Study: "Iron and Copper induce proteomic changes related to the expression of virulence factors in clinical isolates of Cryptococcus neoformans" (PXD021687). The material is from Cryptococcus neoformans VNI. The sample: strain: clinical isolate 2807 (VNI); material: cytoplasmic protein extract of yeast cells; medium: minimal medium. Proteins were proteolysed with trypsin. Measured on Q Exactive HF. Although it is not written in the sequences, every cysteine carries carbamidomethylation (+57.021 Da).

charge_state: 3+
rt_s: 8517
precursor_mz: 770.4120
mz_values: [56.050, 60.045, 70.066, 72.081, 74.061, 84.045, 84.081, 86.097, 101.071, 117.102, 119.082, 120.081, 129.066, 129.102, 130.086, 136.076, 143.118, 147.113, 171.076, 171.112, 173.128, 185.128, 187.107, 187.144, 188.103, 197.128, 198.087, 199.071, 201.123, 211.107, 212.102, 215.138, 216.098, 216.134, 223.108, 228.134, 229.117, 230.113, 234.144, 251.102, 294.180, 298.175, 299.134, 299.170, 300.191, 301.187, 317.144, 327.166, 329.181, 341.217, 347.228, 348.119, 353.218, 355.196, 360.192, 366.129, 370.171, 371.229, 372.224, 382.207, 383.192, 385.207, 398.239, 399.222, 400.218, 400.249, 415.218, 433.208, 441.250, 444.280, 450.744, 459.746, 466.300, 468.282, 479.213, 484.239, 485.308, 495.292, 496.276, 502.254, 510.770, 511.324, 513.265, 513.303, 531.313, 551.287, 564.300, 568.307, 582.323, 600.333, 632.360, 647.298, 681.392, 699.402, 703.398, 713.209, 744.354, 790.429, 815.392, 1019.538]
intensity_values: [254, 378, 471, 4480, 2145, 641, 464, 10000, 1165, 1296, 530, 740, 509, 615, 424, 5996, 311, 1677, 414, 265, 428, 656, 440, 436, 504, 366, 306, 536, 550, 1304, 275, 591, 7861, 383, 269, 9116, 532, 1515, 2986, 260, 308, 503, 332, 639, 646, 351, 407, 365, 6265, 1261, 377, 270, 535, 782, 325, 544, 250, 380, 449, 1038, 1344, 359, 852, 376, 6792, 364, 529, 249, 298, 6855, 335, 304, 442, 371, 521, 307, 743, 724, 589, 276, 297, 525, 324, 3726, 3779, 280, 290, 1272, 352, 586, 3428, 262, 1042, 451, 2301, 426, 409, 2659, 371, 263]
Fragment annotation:
* 147.113 = y1 +K
* 74.061 = y1^2
* 234.144 = y2 +S
* 347.228 = y3 +L
* 444.280 = y4 +P
* 531.313 = y5 +S
* 632.360 = y6 +T
* 703.398 = y7 +A
* 790.429 = y8 +S
* 459.746 = y9^2 +Q
* 1019.538 = y10 +T
* 216.098 = b2 +TN
* 329.181 = b3 +L
* 400.218 = b4 +A
* 513.303 = b5 +I
* 600.333 = b6 +S
* 699.402 = b7 +V
* 129.102 = y1-H2O
* 130.086 = y1-NH3
* 216.134 = y2-H2O
* 450.744 = y9-H2O^2
* 198.087 = b2-H2O
* 199.071 = b2-NH3
* 382.207 = b4-H2O
* 383.192 = b4-NH3
* 495.292 = b5-H2O
* 496.276 = b5-NH3
* 582.323 = b6-H2O
* 681.392 = b7-H2O
* 188.103 = a2
* 301.187 = a3
* 372.224 = a4
* 485.308 = a5
* 173.128 = int IS-CO
* 185.128 = int LA
* 187.107 = int SV
* 187.144 = int LT-CO
* 197.128 = int LT-H2O
* 201.123 = int IS
* 212.102 = int TQ-H2O
* 215.138 = int LT
* 223.108 = int SY-CO
* 229.117 = int LD
* 230.113 = int TQ
* 251.102 = int SY
* 298.175 = int SPL
* 299.134 = int TQS-H2O
* 299.170 = int NLA
* 300.191 = int ISV
* 317.144 = int TQS
* 348.119 = int DSY-H2O
* 366.129 = int DSY
* 371.229 = int AISV
* 385.207 = int SPLS
* 399.222 = int TSPL
* 415.218 = int SVLD
* 479.213 = int LDSY
* 60.045 = immonium S
* 70.066 = immonium P
* 72.081 = immonium V
* 84.045 = immonium Q-NH3
* 84.081 = immonium K-NH3
* 86.097 = immonium L/I
* 101.071 = immonium Q
* 136.076 = immonium Y
First choice: TNLAISVLDSYLTQSATSPLSK
Est. probability: 0.99
Modified residues: none | Share of listed intensity explained: 79% | Backbone bonds with an ion: 16 of 21 | Protein match: Presequence protease, mitochondrial (CNAG_01339, J9VMX9) | Position in protein: 336-357 | Species: Cryptococcus neoformans | Measured neutral mass: 2308.214 Da | Order taken from the database: T1-N2, L8-L12
Looks chimeric with: VQIGLDVASSEFFK, 2+, precursor 770.41. Ions: b2 228.134, y2 294.180, b3 341.217, b4 398.239, y3 441.250, b5 511.324, y6 744.354, y7 815.392